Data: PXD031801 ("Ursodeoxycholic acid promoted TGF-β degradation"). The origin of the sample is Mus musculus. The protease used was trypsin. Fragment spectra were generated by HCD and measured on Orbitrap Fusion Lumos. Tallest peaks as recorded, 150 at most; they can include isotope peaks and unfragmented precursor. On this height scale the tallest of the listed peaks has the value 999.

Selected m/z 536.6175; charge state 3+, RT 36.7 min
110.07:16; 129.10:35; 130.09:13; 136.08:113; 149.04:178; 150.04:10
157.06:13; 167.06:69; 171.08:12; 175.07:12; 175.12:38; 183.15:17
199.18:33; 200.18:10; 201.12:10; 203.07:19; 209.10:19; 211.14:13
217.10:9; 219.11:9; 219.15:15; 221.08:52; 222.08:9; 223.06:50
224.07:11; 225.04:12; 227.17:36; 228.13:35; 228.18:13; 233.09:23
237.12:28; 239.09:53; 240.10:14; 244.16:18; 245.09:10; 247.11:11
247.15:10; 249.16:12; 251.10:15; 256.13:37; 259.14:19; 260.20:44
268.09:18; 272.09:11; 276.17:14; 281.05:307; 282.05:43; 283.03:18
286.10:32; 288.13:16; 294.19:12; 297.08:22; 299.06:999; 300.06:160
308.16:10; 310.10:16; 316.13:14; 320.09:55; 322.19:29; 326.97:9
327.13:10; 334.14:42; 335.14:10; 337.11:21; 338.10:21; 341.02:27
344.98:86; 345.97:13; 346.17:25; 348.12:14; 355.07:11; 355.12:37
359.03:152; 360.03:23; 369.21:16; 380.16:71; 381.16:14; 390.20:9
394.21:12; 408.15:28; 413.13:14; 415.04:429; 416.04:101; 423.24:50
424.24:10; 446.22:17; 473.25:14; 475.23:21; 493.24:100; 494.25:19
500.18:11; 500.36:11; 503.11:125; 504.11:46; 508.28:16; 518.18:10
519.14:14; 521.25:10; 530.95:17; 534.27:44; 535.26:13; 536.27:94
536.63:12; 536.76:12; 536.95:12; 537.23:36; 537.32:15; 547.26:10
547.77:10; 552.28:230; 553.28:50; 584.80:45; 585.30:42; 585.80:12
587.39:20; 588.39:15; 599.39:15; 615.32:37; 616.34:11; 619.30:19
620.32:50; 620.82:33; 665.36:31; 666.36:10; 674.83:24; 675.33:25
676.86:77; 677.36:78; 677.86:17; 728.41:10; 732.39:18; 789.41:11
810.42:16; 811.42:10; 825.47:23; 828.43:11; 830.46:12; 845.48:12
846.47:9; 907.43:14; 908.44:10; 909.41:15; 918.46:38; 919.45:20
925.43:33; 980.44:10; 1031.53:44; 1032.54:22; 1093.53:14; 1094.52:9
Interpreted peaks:
y2+ 260.20
y6+ 789.41
y7+ 918.46
y8+ 1031.53
y9++ 584.80
y10++ 620.32
y11++ 676.86
b2+ 157.06
b3+ 256.13
b4+ 369.21
b12++ 674.83
y1-H2O+ 129.10
y1-NH3+ 130.09
a3+ 228.13
H immonium 110.07
y9++ isotope 585.30
y9++ 2nd isotope 585.80
y10++ isotope 620.82
b12++ isotope 675.33
y11++ isotope 677.36
y11++ 2nd isotope 677.86
y7+ isotope 919.45
y8+ isotope 1032.54
Candidate sequences: {"[+27.9949]-AGVLAHLEEERDLK": "very low"}
Precursor neutral mass: 1606.831 Da